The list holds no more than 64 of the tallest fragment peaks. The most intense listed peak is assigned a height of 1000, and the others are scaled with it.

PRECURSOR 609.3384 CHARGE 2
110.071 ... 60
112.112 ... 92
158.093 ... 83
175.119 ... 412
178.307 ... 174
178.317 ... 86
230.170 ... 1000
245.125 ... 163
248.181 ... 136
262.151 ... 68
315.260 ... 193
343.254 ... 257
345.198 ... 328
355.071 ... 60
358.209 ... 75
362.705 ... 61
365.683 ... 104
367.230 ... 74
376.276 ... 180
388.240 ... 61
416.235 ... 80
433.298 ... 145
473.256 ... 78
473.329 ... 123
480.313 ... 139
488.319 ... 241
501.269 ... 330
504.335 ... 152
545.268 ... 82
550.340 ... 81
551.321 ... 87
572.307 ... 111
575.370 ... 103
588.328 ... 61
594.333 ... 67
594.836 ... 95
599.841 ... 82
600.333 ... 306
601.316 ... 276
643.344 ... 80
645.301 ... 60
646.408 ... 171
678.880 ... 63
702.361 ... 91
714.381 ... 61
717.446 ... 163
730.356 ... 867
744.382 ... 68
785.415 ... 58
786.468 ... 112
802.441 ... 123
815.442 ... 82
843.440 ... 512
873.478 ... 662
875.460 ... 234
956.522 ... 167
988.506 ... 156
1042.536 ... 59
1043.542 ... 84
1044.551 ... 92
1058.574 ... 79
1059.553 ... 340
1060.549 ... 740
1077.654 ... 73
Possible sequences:
  [+229.1629]-DAGQELLSR (99%)
PTMs: a TMT 6/10/11-plex tag on the N-terminus; Error: +0.6 ppm; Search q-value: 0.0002; Order not shown by the fragments: none
Assignments:
110.071 ... 60 <none>
112.112 ... 92 <none>
158.093 ... 83 <y1-NH3>
175.119 ... 412 <y1>
178.307 ... 174 <none>
178.317 ... 86 <none>
230.170 ... 1000 <whole tag>
245.125 ... 163 <y2-NH3>
248.181 ... 136 <none>
262.151 ... 68 <y2>
315.260 ... 193 <none>
343.254 ... 257 <none>
345.198 ... 328 <b1>
355.071 ... 60 <none>
358.209 ... 75 <y3-NH3>
362.705 ... 61 <none>
365.683 ... 104 <none>
367.230 ... 74 <none>
376.276 ... 180 <none>
388.240 ... 61 <a2>
416.235 ... 80 <b2>
433.298 ... 145 <none>
473.256 ... 78 <b3>
473.329 ... 123 <none>
480.313 ... 139 <none>
488.319 ... 241 <y4>
501.269 ... 330 <none>
504.335 ... 152 <none>
545.268 ... 82 <none>
550.340 ... 81 <none>
551.321 ... 87 <none>
572.307 ... 111 <none>
575.370 ... 103 <none>
588.328 ... 61 <none>
594.333 ... 67 <none>
594.836 ... 95 <none>
599.841 ... 82 <none>
600.333 ... 306 <p-H2O++>
601.316 ... 276 <b4>
643.344 ... 80 <none>
645.301 ... 60 <none>
646.408 ... 171 <none>
678.880 ... 63 <none>
702.361 ... 91 <a5>
714.381 ... 61 <none>
717.446 ... 163 <none>
730.356 ... 867 <b5>
744.382 ... 68 <none>
785.415 ... 58 <y7-NH3>
786.468 ... 112 <none>
802.441 ... 123 <y7>
815.442 ... 82 <a6>
843.440 ... 512 <b6>
873.478 ... 662 <y8>
875.460 ... 234 <none>
956.522 ... 167 <b7>
988.506 ... 156 <none>
1042.536 ... 59 <none>
1043.542 ... 84 <none>
1044.551 ... 92 <none>
1058.574 ... 79 <none>
1059.553 ... 340 <none>
1060.549 ... 740 <none>
1077.654 ... 73 <none>

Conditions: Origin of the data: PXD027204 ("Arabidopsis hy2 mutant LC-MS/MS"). The sample under study is from Arabidopsis thaliana. The sample: strain: Col-4; material: seedlings; genotype: wild type; medium: half-strength Murashige and Skoog, 1% sucrose, agar; fraction: 5. Digestion protease: trypsin. The instrument was Orbitrap Fusion Lumos, and the fragmentation method was HCD.